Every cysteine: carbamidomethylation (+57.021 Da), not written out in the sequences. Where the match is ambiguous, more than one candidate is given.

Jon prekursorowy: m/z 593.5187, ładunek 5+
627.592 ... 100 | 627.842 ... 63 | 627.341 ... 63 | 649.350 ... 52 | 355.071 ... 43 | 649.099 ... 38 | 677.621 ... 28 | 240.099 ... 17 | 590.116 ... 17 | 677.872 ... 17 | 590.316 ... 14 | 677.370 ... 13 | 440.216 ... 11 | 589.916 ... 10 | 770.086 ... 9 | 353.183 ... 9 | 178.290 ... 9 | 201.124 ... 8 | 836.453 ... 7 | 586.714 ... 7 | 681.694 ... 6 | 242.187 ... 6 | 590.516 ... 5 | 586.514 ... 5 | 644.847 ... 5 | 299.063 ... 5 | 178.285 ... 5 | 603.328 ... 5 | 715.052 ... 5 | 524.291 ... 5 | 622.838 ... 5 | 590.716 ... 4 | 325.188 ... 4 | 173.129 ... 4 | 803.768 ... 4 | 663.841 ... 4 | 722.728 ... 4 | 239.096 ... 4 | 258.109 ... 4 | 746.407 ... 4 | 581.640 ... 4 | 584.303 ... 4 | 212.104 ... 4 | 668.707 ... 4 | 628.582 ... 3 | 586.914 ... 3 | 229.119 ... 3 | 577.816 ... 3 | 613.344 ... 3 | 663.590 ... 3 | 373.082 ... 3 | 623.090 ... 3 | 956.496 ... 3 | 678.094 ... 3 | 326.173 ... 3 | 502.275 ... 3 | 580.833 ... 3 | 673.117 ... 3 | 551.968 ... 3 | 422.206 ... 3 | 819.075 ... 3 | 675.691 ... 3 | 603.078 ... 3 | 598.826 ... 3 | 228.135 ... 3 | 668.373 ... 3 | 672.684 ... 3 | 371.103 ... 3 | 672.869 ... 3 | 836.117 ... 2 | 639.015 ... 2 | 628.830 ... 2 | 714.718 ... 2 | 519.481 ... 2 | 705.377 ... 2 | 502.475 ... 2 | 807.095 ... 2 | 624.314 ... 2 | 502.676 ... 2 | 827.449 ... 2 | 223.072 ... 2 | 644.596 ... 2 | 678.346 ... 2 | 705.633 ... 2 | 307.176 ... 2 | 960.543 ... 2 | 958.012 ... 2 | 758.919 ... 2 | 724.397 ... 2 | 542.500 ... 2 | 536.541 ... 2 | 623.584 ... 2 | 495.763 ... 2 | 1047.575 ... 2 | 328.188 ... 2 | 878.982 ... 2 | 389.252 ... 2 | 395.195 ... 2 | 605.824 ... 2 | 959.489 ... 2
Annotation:
ion	m/z
y3	389.25
y5	613.34
y5^2+	307.18
y8	960.54
y9	1047.58
y9^2+	524.29
y10^2+	580.83
y13^2+	758.92
y14^2+	827.45
y14^3+	551.97
y17^3+	668.37
y18^3+	722.73
y19^3+	746.41
y20^3+	770.09
y21^3+	803.77
y22^3+	836.12
y23^5+	519.48
b2	258.11
b2-H2O	240.10
b3-H2O	353.18
b4-H2O	440.22
p-H2O^5+	589.92
p-NH3^5+	590.12
p-NH3^5+ isotope	590.32
p-NH3^5+ 2nd isotope	590.52
p-NH3^5+ 3rd isotope	590.72
y17^3+ isotope	668.71
y22^3+ isotope	836.45
Match: EQLSPTAAYHLVHEQVISPLHSHLTR
P(correct): 0.99
Modifications: none
Elemental formula: C132H207N39O39
Explained intensity: 20%
Cleavages seen: 15 of 25
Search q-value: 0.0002
Taxon: Escherichia coli
Neutral mass: 2962.557 Da
Stretches of unproven order: E1-Q2, H10-V12, E14-V16, P19-H21, S22-H23, L24-R26

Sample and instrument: The sample derives from Escherichia coli. Conditions of this sample: fraction: peptide SEC fraction 7. Enzyme: trypsin. Spectra were recorded on Orbitrap Fusion Lumos using HCD fragmentation.